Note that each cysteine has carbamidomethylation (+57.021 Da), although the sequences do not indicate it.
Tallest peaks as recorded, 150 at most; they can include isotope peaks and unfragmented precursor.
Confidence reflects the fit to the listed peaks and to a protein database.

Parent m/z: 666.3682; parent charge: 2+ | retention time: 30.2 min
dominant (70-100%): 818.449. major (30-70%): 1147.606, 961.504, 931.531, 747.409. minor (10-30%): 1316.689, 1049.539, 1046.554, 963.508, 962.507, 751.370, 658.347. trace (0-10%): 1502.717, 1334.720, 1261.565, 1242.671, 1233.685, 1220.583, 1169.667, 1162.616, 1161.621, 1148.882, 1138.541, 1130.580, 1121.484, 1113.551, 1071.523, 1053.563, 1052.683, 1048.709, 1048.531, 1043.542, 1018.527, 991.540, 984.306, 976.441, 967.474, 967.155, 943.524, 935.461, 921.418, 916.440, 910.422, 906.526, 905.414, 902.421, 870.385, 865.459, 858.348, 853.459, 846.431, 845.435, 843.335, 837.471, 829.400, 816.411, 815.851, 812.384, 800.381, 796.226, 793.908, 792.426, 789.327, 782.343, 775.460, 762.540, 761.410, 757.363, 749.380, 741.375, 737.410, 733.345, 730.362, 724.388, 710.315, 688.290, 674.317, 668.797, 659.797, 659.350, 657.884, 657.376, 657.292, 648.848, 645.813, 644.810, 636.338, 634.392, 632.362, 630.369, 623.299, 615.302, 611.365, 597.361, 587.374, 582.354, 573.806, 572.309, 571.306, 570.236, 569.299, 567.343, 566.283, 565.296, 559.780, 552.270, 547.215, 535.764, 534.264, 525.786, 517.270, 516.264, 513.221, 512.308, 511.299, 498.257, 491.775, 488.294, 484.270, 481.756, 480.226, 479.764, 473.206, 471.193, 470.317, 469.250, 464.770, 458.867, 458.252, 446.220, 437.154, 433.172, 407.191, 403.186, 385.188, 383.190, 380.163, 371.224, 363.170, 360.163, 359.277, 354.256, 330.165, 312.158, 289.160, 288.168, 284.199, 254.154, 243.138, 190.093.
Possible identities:
1. VALSPLGAAEFEK (0.90)
Chemical formula: C61H98N14O19 | Calculated monoisotopic mass: 1330.7133 Da | Bonds covered: 6 of 12 | Precursor neutral mass: 1330.722 Da | Residues whose order the peaks leave open: V1-A2, P5-L6, G7-A8, E10-K13
Ion assignments:
b3	284.20
b4	371.22
y10-NH3++	516.26
y4-H2O	534.26
y4	552.27
y5	623.30
y7-H2O	733.35
y7	751.37
y8-H2O	846.43
y9	961.50
y9 M+1	962.51
y9 M+2	963.51
y10	1048.53
y11	1161.62

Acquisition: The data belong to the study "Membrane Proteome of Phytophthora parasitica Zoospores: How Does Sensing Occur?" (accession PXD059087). Species: Phytophthora nicotianae. Experimental condition: material: zoospore flagella membrane fraction; time: zoospore stage; medium: V8 liquid medium, then 2% water agar for 7 days, zoospores released in water; extract: membrane-enriched (Mem-PER), SDS-PAGE gel band in-gel tryptic digest. Protein digestion was performed with trypsin. Instrument | timsTOF Pro.